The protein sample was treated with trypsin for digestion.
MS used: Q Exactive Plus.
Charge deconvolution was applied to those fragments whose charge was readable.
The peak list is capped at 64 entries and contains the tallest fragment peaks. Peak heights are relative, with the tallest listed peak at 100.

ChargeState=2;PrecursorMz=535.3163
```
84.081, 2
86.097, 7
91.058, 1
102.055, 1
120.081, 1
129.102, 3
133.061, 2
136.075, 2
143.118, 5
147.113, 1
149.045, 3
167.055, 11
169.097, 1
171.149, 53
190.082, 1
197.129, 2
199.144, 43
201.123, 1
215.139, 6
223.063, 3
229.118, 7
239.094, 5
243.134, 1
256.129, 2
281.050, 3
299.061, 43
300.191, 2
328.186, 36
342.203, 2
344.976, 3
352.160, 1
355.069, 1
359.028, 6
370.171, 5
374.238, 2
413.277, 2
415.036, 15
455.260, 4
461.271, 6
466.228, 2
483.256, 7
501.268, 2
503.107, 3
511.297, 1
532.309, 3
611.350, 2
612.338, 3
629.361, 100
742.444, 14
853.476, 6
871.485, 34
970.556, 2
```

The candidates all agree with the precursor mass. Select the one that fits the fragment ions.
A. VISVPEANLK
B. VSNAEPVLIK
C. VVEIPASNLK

C, sequence VVEIPASNLK.

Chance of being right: 99%
Marked peaks: [(147.113, "y1"), (374.238, "y3"), (461.271, "y4"), (532.309, "y5"), (629.361, "y6"), (742.444, "y7"), (871.485, "y8"), (970.556, "y9"), (199.144, "b2"), (328.186, "b3"), (129.102, "y1-H2O"), (611.350, "y6-H2O"), (612.338, "y6-NH3"), (853.476, "y8-H2O"), (171.149, "a2"), (300.191, "a3"), (169.097, "internal PA"), (201.123, "internal VE-CO"), (215.139, "internal EI-CO"), (229.118, "internal VE"), (243.134, "internal EI"), (256.129, "internal PAS"), (342.203, "internal VEI"), (370.171, "internal PASN"), (483.256, "internal PASNL"), (84.081, "immonium K-NH3"), (86.097, "immonium L/I"), (102.055, "immonium E")]